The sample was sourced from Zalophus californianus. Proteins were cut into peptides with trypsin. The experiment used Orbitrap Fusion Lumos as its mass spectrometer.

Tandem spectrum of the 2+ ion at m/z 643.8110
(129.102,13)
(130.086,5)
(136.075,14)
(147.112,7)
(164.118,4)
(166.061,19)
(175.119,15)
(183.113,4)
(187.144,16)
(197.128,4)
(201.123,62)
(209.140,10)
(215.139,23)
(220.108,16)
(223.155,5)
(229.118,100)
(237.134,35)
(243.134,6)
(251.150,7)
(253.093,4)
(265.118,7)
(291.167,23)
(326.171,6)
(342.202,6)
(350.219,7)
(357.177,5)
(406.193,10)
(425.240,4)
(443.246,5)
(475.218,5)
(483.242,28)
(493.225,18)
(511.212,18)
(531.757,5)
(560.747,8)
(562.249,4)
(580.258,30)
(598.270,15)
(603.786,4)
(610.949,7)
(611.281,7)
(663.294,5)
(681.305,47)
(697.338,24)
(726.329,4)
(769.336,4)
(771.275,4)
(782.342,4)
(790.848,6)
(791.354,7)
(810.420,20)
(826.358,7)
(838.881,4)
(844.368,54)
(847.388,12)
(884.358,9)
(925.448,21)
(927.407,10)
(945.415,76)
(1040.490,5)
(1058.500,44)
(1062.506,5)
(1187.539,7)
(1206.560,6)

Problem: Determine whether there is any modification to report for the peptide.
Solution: None to report.

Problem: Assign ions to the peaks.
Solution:
229.118	b_2
945.415	y_9
201.123	a_2
844.368	y_8
681.305	y_7
1058.500	y_10
580.258	y_6
291.167	y_3
215.139	int. IT
493.225	y_5
187.144	int. IT-CO
136.075	imm(Y)
129.102	y_1-H2O
927.407	y_9-H2O
406.193	y_4
147.112	y_1
265.118	int. TY
1187.539	y_11
826.358	y_8-H2O
342.202	b_3
243.134	int. EI
1040.490	y_10-H2O
663.294	y_7-H2O
130.086	y_1-NH3
475.218	y_5-H2O
443.246	b_4
562.249	y_6-H2O
425.240	b_4-H2O
197.128	int. IT-H2O

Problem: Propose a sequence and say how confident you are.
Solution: VEITYTSSDGSK (confidence 0.99)
Another precursor seems to contribute: VHLENMGSHDIVDGNHR/3 at m/z 643.97, with y_1 175.119, b_2 237.134, b_3 350.219, y_4 483.242, y_5 598.270, y_6 697.338, y_7 810.420, y_8 925.448, y_9 1062.506, y_11 1206.560